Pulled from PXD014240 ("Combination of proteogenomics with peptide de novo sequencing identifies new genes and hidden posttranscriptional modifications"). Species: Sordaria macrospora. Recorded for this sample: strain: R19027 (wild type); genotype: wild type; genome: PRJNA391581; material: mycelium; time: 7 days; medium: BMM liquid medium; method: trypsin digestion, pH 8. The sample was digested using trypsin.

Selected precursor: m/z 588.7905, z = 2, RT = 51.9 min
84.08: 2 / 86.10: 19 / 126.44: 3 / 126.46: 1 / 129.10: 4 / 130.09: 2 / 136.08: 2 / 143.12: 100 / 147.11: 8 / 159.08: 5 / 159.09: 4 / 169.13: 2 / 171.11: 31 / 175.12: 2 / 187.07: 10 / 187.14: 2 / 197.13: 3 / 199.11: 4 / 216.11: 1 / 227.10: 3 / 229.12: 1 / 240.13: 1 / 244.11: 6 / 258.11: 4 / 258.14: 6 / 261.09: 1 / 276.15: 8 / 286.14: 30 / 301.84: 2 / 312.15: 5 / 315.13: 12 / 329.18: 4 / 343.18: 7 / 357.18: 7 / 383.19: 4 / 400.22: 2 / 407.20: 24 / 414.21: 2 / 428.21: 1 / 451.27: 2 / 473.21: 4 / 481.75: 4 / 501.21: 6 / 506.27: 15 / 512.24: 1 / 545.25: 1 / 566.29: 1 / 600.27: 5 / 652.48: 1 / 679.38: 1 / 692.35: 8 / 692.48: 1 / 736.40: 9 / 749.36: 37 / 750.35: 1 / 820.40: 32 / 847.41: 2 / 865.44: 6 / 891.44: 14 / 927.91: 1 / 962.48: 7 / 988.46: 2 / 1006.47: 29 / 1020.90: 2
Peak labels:
ion	m/z
y1+ +K	147.11
y2+ +E	276.15
y3+ +M	407.20
y4+ +V	506.27
y5+ +W	692.35
y6+ +G	749.36
y7+ +A	820.40
y8+ +A	891.44
y9+ +D	1006.47
b2+ +GI	171.11
b3+ +D	286.14
b4+ +A	357.18
b5+ +A	428.21
y1-H2O+	129.10
y1-NH3+	130.09
y9-H2O+	988.46
a2+	143.12
a3+	258.14
a4+	329.18
a5+	400.22
int. DA-CO	159.08
int. DA	187.07
int. GW-CO	216.11
int. ID	229.12
int. GW	244.11
int. DAA	258.11
int. ME	261.09
int. DAAG	315.13
int. GWV	343.18
int. AGWV	414.21
imm. K-NH3	84.08
imm. L/I	86.10
imm. W	159.09
First choice: GIDAAGWVMEK (high)
Modifications: none
Theoretical neutral mass: 1175.5645 Da
Mass error: +1.7 ppm
Matched intensity: 83%
Cleavages seen: 9 of 10
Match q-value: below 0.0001
Measured neutral mass: 1175.566 Da
Residues the ladder does not order: G1-I2